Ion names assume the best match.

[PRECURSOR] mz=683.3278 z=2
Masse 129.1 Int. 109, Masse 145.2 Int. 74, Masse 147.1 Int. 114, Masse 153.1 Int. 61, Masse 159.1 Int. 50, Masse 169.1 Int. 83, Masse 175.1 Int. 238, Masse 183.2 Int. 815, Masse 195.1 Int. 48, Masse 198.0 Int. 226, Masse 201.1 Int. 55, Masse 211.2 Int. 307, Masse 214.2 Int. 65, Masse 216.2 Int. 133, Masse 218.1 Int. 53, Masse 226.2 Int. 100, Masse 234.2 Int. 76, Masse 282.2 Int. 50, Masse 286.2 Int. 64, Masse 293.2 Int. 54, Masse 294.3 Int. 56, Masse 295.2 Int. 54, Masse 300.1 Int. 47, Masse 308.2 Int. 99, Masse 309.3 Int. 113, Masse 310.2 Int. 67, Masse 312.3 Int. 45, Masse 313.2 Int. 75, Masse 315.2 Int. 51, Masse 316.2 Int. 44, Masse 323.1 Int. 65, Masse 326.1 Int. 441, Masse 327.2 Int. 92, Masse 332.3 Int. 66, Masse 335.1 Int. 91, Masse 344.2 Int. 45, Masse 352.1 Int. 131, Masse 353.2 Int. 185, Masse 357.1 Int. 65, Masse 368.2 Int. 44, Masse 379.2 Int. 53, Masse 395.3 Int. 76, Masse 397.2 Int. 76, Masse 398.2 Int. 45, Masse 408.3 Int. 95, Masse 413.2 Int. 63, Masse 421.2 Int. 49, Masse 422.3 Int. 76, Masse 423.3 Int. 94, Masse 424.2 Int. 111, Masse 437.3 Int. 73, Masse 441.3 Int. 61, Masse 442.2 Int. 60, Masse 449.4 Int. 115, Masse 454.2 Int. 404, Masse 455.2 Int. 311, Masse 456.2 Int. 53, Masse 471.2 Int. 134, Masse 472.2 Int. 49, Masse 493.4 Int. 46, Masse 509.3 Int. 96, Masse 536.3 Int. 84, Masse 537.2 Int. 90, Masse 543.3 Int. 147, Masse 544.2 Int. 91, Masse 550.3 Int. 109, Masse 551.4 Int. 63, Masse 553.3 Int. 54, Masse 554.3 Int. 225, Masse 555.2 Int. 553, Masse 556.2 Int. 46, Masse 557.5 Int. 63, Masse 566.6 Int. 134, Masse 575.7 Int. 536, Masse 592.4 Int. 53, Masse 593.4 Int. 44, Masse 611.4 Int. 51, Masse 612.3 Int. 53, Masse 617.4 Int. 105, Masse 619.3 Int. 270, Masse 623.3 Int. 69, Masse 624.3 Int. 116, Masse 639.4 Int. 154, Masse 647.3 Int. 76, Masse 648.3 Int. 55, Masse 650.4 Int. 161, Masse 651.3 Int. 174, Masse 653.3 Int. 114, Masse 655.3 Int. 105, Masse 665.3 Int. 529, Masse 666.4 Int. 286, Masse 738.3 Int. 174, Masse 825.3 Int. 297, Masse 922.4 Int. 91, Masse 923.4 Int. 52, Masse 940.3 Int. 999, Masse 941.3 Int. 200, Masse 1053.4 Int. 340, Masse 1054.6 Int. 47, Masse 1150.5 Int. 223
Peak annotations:
y1	147.1
y2	234.2
y3	335.1
y5	550.3
y6	651.3
y7	738.3
y8	825.3
y8(2+)	413.2
y9	940.3
y10	1053.4
y11	1150.5
y11(2+)	575.7
y1-18	129.1
b3-18	198.0
b3 or y2-18	216.2
y9+i	941.3
Call: GSAPIDSSTTNTSK
ID confidence: 0.99
Modifications: none; Formula: C54H92N16O25; Backbone bonds with an ion: 10 of 13; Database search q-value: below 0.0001; Observed mass: 1364.641 Da; Residues whose order the peaks leave open: G1-A3, T10-N11

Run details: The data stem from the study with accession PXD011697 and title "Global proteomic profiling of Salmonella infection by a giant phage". The sample was obtained from Salmonella phage SPN3US. Digestion was done with trypsin. Data acquired on Orbitrap Fusion Lumos. MS2 resolution: low (0.5 m/z tolerance).